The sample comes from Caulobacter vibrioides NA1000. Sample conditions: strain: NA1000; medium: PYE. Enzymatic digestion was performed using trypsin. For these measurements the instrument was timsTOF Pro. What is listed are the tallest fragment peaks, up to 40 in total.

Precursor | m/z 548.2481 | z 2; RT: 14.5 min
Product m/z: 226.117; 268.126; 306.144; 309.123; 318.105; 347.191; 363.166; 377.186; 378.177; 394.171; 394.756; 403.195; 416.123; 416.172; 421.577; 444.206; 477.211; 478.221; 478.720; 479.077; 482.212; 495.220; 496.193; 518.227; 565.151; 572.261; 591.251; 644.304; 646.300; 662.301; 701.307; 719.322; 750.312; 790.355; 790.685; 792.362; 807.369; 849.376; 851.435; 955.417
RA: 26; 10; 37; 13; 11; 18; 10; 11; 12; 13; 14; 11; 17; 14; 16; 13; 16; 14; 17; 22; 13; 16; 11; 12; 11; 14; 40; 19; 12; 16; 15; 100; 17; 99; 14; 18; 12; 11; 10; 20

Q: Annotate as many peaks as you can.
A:
306.14  b3
347.19  y3
363.17  AYAG internal
377.19  b4
444.21  y4-H2O
477.21  y9(2+)
591.25  y5
662.30  y6
701.31  y7-H2O
719.32  y7
790.36  y8

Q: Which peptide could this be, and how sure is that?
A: {"AAYAGAEDKAE": 0.99}

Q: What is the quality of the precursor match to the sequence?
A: Error in ppm: -5.8 (calculated m/z 548.2513).